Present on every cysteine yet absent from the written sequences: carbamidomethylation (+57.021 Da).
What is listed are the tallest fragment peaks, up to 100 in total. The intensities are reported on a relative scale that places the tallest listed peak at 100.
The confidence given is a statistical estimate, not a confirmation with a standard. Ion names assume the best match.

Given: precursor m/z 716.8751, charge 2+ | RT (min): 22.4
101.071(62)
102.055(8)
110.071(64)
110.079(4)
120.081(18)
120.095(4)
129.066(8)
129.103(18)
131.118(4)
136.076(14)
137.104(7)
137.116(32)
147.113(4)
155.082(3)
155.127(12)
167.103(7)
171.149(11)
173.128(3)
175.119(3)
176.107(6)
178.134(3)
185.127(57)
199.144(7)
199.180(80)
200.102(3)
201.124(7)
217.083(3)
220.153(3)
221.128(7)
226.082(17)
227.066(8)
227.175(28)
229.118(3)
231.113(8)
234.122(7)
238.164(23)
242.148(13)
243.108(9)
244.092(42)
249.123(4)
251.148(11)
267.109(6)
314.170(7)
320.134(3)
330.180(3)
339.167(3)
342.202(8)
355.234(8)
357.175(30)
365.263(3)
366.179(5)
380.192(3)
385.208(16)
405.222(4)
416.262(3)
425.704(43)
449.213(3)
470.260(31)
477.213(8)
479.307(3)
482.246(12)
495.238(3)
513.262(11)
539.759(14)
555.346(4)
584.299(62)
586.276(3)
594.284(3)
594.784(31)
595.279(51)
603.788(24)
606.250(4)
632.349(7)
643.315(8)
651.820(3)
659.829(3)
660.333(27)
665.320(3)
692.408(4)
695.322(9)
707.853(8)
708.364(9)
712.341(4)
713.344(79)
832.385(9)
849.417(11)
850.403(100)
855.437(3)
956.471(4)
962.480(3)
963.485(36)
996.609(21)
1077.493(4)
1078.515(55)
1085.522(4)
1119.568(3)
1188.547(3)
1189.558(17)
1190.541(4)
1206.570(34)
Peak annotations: 185.127 -> y1 +R[Label:13C(6)15N(4)], 314.170 -> y2 +E, 385.208 -> y3 +A, 513.262 -> y4 +Q, 584.299 -> y5 +A, 713.344 -> y6 +E, 357.175 -> y6(2+), 850.403 -> y7 +H, 425.704 -> y7(2+), 963.485 -> y8 +L, 482.246 -> y8(2+), 1078.515 -> y9 +D, 539.759 -> y9(2+), 1206.570 -> y10 +Q, 603.788 -> y10(2+), 660.333 -> y11(2+) +L, 227.175 -> b2 +LL, 355.234 -> b3 +Q, 470.260 -> b4 +D, 1119.568 -> b10, 832.385 -> y7-H2O, 594.784 -> y10-H2O(2+), 595.279 -> y10-NH3(2+), 651.820 -> y11-NH3(2+), 199.180 -> a2, 708.364 -> precursor-NH3(2+), 200.102 -> internal AQ, 201.124 -> internal DL-CO, 229.118 -> internal DL, 242.148 -> internal LQ, 244.092 -> internal QD, 251.148 -> internal LH, 267.109 -> internal HE, 366.179 -> internal DLH, 380.192 -> internal LHE, 101.071 -> imm Q, 102.055 -> imm E, 110.071 -> imm H
Best candidate: LLQDLHEAQAER[Label:13C(6)15N(4)] - 99%
Mods: a heavy SILAC label on R12
Elemental formula: C54[13C]6H99N15[15N]4O21
Theoretical neutral mass: 1431.7346 Da
Explained intensity: 72%
Bonds covered: 11 of 11
Protein match: Bromodomain-containing protein 9 (BRD9, Q9H8M2)

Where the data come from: The sample originates from Homo sapiens. Sample conditions: strain: HEK293T; material: nuclear extract pull-down; extract: mononucleosome pull-down, in-gel digest; bait: H2AK119ub1 mononucleosome and unmodified H2A mononucleosome mixed. Enzyme: trypsin. Mass spectrometer: Q Exactive. Fragmentation method: HCD.